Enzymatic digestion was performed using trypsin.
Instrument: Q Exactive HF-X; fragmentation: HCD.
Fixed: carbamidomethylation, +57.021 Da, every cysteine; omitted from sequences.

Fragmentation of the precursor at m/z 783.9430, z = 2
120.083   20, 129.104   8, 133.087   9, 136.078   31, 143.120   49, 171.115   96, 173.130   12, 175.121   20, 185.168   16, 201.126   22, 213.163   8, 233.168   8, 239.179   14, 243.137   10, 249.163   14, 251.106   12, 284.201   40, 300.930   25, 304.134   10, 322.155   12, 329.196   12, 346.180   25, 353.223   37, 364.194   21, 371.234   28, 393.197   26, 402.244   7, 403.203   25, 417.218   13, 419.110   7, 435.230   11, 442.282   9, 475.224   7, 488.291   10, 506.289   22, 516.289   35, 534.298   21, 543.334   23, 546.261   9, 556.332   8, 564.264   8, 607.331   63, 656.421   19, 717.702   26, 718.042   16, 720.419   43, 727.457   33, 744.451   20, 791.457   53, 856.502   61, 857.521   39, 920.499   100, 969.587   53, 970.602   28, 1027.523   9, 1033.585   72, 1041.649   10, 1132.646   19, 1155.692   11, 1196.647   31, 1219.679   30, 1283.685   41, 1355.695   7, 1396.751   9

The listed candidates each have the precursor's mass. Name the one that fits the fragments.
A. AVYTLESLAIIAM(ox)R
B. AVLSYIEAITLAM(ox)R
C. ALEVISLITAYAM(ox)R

B fits best. Matched fragment ions of the b and y series: 8 for A, 14 for B and 3 for C.

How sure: very strong, 99%
Ion assignments: 136.08 imm. Y; 143.12 a2; 171.12 b2; 173.13 int(LS-CO); 175.12 y1; 185.17 int(VL-CO); 201.13 int(LS); 213.16 int(VL); 243.14 int(IE); 251.11 int(SY); 284.20 b3; 322.16 y2; 329.20 y3-CH4SO; 346.18 int(LSY-H2O); 353.22 b4-H2O; 364.19 int(LSY); 371.23 b4; 393.20 y3; 442.28 y4-CH4SO; 516.29 b5-H2O; 534.30 b5; 543.33 y5-CH4SO; 607.33 y5; 656.42 y6-CH4SO; 720.42 y6; 727.46 y7-CH4SO; 791.46 y7; 856.50 y8-CH4SO; 920.50 y8; 969.59 y9-CH4SO; 1033.59 y9; 1132.65 y10-CH4SO; 1196.65 y10; 1219.68 y11-CH4SO; 1283.69 y11